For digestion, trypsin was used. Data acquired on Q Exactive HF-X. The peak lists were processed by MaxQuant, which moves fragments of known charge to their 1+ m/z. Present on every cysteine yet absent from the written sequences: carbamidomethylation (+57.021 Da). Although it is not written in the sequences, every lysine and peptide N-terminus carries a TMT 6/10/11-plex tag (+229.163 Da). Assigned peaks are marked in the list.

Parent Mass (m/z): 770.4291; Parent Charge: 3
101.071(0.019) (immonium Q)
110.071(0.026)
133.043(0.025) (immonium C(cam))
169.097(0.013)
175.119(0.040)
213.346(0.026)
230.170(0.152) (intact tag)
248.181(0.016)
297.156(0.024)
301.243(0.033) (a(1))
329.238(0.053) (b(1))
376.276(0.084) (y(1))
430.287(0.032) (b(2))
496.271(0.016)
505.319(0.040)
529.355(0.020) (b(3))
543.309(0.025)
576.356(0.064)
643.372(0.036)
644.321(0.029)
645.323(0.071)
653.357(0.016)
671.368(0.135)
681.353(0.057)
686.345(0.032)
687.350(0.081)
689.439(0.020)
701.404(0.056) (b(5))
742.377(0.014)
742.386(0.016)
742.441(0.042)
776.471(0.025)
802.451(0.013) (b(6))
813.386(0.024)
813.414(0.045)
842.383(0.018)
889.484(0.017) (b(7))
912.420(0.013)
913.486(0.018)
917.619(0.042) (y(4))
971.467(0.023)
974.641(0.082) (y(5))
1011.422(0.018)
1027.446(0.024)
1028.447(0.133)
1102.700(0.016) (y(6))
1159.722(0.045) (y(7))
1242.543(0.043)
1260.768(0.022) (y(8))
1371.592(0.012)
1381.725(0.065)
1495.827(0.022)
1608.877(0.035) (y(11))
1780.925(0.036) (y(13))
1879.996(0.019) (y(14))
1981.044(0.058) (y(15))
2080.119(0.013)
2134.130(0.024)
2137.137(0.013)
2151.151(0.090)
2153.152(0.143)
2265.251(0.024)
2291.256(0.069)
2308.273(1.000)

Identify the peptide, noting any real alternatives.
VTVGDTSCTGQGPSKK (confidence 99%)